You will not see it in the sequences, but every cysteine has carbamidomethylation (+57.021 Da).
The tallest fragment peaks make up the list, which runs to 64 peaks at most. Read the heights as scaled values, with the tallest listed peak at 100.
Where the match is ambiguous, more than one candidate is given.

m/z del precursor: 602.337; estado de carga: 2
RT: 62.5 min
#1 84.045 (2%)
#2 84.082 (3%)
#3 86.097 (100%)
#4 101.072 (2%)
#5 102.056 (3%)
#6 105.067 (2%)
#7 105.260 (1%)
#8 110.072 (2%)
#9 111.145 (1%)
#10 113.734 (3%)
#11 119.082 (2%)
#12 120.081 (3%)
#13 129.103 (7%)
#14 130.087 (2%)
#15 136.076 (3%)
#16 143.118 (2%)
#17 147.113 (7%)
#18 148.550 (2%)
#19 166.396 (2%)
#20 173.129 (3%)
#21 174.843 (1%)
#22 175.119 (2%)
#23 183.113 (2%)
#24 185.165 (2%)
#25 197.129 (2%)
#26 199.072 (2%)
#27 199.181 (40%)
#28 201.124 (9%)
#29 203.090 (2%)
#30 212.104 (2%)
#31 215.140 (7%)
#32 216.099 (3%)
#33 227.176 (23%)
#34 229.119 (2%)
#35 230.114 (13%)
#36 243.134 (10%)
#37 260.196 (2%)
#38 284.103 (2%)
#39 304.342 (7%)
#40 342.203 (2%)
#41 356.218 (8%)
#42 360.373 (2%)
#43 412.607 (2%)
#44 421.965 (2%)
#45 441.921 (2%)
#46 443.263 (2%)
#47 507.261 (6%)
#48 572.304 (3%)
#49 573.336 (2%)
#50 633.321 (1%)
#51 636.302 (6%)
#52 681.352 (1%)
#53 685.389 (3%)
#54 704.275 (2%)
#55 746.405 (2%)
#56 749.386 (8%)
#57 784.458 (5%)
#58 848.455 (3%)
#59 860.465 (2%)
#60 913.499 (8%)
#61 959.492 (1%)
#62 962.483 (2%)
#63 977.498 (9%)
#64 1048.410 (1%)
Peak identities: y1+ 147.113 | y4+ 507.261 | y5+ 636.302 | y6+ 749.386 | y7+ 848.455 | y8+ 977.498 | b2+ 227.176 | b3+ 356.218 | y1-H2O+ 129.103 | y1-NH3+ 130.087 | y4-CH4SO+ 443.263 | y5-CH4SO+ 572.304 | y6-CH4SO+ 685.389 | y7-CH4SO+ 784.458 | y8-CH4SO+ 913.499 | y8-H2O+ 959.492 | a2+ 199.181 | int(EV-CO) 201.124 | int(LE-CO) 215.140 | int(EV) 229.119 | int(LE) 243.134 | int(LEV) 342.203 | imm. E-H2O 84.045 | imm. K-NH3 84.082 | imm. L/I 86.097 | imm. E 102.056
Candidate sequences:
* ILEVIENM[+15.9949]VK [0.99]
Molecular formula: C53H94N12O17S
Backbone bonds with an ion: 6 of 9
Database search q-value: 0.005
Neutral mass: 1202.659 Da
Order not shown by the fragments: N7-V9

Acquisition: Protease used: trypsin. MS instrument: Q Exactive.